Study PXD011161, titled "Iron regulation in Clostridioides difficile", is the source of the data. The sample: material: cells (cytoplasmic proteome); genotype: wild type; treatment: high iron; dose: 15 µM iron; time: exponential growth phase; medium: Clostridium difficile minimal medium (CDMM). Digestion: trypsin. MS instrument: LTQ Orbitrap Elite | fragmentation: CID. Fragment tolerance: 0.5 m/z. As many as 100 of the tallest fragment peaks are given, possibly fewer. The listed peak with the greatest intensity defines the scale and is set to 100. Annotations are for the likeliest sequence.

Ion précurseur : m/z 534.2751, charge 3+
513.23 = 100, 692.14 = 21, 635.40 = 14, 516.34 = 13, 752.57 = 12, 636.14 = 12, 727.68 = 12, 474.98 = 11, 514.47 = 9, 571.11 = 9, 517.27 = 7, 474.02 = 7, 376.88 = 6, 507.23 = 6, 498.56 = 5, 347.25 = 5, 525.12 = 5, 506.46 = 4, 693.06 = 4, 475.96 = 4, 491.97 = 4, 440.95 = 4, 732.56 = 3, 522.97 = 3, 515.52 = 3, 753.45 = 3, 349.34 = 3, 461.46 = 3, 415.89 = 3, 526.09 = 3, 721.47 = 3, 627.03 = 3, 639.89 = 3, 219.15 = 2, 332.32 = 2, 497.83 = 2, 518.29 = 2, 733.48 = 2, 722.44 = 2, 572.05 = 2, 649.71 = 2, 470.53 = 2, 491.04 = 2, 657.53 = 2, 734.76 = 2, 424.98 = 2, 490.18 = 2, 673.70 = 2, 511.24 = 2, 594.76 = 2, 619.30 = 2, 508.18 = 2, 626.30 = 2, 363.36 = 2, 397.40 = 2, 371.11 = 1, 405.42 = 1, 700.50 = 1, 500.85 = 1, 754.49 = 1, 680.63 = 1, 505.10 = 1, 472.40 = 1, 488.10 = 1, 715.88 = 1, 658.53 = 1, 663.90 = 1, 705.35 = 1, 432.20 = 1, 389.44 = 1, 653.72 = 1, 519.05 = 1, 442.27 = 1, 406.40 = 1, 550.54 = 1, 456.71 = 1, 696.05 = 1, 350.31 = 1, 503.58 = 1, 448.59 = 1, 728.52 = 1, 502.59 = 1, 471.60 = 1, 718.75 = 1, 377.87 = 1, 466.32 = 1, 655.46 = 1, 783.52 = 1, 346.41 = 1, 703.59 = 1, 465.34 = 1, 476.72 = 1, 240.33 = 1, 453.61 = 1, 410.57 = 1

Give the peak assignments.
752.57 → y6
376.88 → y6++
440.95 → y7++
571.11 → y9++
635.40 → y10++
692.14 → y11++
219.15 → b2
332.32 → b3
721.47 → b6
727.68 → y12++ or b12++
753.45 → y6 13C

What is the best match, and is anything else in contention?
M(+15.99)ALELFKPFVM(+15.99)DK (prob. 0.99)

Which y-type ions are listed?
y6, y7, y9, y10 and y11.

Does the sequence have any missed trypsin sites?
No missed sites.